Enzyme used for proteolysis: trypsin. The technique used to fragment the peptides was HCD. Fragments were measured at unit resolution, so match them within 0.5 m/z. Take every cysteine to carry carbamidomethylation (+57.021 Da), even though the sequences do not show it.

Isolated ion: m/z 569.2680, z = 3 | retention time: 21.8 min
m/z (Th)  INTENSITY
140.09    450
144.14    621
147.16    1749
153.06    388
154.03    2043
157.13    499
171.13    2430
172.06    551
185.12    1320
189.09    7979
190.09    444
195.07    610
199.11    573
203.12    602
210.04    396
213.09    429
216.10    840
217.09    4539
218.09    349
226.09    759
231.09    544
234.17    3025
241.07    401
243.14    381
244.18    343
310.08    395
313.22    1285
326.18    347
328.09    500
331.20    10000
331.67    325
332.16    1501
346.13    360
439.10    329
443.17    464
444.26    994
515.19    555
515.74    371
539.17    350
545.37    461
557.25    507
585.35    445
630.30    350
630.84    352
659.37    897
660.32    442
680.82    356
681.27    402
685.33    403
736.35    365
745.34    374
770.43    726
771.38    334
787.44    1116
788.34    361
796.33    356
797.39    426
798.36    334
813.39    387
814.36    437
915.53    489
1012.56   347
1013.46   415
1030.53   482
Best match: SEETDDNKQNTLPSK (99%)
Chemical formula: C68H112N20O31
Mass error: +1.1 ppm
Intensity explained: 61%
Backbone bonds with an ion: 11 of 14
Neutral mass: 1704.782 Da
Termini: one end was not made by the enzyme
Assignments: {"y3+": 331.20, "a2+": 189.09, "b2+": 217.09, "y2+": 234.17, "y1+": 147.16, "y3-H2O+": 313.22, "y7+": 787.44, "y4+": 444.26, "y6+": 659.37, "y2-H2O+": 216.10, "y7-NH3+": 770.43, "b2-H2O+": 199.11, "b3-H2O+": 328.09, "y8+": 915.53, "y5+": 545.37, "y6+ M+1": 660.32, "y13++": 745.34, "y7+ M+1": 788.34, "b3+": 346.13, "y12++": 680.82, "y11++": 630.30, "y9-NH3+": 1012.56}